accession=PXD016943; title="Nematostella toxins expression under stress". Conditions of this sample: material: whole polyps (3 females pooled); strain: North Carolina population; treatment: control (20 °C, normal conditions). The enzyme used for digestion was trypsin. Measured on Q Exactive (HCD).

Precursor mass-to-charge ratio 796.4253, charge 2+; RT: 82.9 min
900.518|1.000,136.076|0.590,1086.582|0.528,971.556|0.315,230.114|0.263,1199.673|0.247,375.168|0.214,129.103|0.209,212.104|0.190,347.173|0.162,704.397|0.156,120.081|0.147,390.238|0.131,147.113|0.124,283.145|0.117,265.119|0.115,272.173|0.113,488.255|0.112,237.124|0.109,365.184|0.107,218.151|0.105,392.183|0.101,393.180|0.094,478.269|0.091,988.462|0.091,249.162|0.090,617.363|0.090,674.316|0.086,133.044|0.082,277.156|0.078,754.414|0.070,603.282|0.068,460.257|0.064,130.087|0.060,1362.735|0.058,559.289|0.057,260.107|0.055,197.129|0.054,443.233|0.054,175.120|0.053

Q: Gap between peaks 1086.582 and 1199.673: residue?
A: Gap of 113.091 observed, consistent with residue mass 113.084 for leucine or isoleucine (L/I).

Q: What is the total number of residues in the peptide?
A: The peptide has 17 residues.

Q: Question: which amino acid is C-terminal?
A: Lysine (K).

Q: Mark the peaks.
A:
147.113,y1
218.151,y2
390.238,y4
617.363,y7
704.397,y8
900.518,y10
971.556,y11
1086.582,y12
1199.673,y13
1362.735,y14
230.114,b3
393.180,b4
129.103,y1-H2O
130.087,y1-NH3
212.104,b3-H2O
375.168,b4-H2O
488.255,b5-H2O
603.282,b6-H2O
674.316,b7-H2O
365.184,a4
197.129,int(PV)
237.124,int(TY-CO)
249.162,int(YL-CO)
265.119,int(TY)
277.156,int(YL)
392.183,int(YLD)
136.076,imm Y

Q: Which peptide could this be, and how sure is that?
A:
1. GATYLDAPVSGGITAAK: 0.99

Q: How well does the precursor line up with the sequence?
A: Calculated m/z 796.4199 implies an error of +6.7 ppm.

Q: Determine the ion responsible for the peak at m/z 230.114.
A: The identity of the m/z 230.114 peak is b3: the first 3 residues (GAT), charge 1+.

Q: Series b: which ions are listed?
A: b3 and b4.